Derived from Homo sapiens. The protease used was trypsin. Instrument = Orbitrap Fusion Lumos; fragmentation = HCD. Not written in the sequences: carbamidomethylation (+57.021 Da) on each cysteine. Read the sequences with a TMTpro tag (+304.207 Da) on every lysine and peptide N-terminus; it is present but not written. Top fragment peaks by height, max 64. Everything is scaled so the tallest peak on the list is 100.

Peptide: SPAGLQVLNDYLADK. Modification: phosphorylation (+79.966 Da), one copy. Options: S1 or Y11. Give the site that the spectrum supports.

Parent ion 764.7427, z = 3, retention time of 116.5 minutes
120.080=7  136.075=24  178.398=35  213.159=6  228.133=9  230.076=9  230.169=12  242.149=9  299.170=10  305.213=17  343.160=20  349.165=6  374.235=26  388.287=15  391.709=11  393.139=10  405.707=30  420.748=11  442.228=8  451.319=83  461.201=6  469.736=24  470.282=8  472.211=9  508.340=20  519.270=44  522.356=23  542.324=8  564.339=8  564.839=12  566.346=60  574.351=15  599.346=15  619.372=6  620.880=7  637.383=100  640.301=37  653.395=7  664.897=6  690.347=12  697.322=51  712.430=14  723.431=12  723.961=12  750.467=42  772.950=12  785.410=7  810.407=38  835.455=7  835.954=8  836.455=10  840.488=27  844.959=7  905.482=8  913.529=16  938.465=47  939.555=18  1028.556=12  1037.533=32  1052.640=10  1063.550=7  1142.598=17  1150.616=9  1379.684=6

S1, not Y11, is consistent with b4 at 697.322, b5 at 810.407 and b6 at 938.465. The modification is on S1: S(ph)PAGLQVLNDYLADK.

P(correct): 99%
Labelled peaks: y3 637.383 | y1 451.319 | y2 566.346 | b4 697.322 | b6 938.465 | y4 750.467 | b5 810.407 | b3 640.301 | b7 1037.533 | b6-H3PO4 840.488 | immonium Y 136.075 | internal-LND 343.160 | b7-H3PO4 939.555 | intact tag 305.213 | y7 1142.598 | y5 913.529 | b4-H3PO4 599.346 | b5-H3PO4 712.430 | y6 1028.556 | internal-NDY 393.139 | internal-GLQ 299.170 | b8-H3PO4 1052.640 | internal-QV 228.133 | b8 1150.616 | internal-LQ 242.149 | internal-ND 230.076 | b1 472.211 | b3-H3PO4 542.324 | internal-VLND 442.228 | y3-H2O 619.372 | b10 1379.684 | internal-VL 213.159